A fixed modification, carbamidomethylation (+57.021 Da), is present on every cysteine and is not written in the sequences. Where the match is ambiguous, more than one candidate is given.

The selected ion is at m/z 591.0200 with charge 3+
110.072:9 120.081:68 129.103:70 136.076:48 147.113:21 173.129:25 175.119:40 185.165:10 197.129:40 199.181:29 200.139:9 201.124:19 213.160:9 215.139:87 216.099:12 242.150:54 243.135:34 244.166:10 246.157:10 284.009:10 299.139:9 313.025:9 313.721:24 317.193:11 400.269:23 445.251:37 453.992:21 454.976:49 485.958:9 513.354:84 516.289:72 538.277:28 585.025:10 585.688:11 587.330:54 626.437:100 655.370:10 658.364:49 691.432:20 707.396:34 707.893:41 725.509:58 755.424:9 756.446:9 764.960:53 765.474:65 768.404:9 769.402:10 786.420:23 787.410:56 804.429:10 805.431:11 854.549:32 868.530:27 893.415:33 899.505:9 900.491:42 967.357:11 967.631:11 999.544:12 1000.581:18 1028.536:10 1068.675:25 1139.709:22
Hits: {"EIFNKATLEVILRPK": "firm, 99%"}
Mass error: -1.2 ppm
Matched intensity: 47%
Backbone bonds with an ion: 12 of 14
Protein: Exosome complex component RRP46 (EXOSC5, Q9NQT4)
Measured neutral mass: 1770.038 Da
Order not fixed by the main ion series: E1-I2, N4-K5
Matched peaks:
mz,ion
147.113,y1
244.166,y2
400.269,y3
513.354,y4
626.437,y5
313.721,y5++
725.509,y6
854.549,y7
967.631,y8
1068.675,y9
1139.709,y10
691.432,y12++
764.960,y13++
243.135,b2
804.429,b7
129.103,y1-H2O
756.446,y13-NH3++
786.420,b7-H2O
899.505,b8-H2O
900.491,b8-NH3
1028.536,b9-H2O
215.139,a2
585.025,prec-H2O+++
185.165,int VI-CO
200.139,int KA
213.160,int VI
120.081,immonium F

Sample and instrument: The biological material was derived from Homo sapiens. Proteolysis was carried out with trypsin. Fragmentation by HCD.